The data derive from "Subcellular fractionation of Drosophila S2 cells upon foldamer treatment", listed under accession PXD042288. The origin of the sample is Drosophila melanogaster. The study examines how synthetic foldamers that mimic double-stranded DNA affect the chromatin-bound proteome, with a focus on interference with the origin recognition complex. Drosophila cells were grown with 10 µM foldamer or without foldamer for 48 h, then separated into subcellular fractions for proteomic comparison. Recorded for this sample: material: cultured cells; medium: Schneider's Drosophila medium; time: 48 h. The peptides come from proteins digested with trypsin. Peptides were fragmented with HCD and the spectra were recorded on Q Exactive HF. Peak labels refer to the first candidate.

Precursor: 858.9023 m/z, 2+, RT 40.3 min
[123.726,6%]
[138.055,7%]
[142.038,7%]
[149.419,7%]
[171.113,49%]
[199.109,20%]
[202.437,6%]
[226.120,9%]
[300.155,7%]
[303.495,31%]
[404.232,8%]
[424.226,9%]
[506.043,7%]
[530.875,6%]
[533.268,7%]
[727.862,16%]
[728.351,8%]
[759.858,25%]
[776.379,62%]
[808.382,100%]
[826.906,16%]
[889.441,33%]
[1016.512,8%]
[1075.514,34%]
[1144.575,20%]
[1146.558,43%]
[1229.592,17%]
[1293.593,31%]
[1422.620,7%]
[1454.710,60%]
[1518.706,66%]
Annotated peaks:
- 533.268: y(4)
- 889.441: y(7) +LNE
- 1075.514: y(8) +W
- 1146.558: y(9) +A
- 1293.593: y(10) +M[Oxidation]
- 1518.706: y(12) +PQ
- 759.858: y(12)^2
- 808.382: y(13)^2 +P
- 199.109: b(2) +TP
- 424.226: b(4) +PQ
- 1229.592: y(10)-CH4SO
- 1454.710: y(12)-CH4SO
- 727.862: y(12)-CH4SO^2
- 776.379: y(13)-CH4SO^2
- 171.113: a(2)
- 826.906: precursor-CH4SO^2
- 226.120: internal-PQ
ID: TPPQM[Oxidation]AWLNEEQTR 99%
Mods: oxidation on M5; Calculated mass: 1715.7937 Da; Precursor mass error: -2.1 ppm; Intensity explained: 82%; Bond coverage: 7 of 13; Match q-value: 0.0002; Neutral mass: 1715.790 Da; Residues the ladder does not order: P3-Q4, L8-E10, E11-R14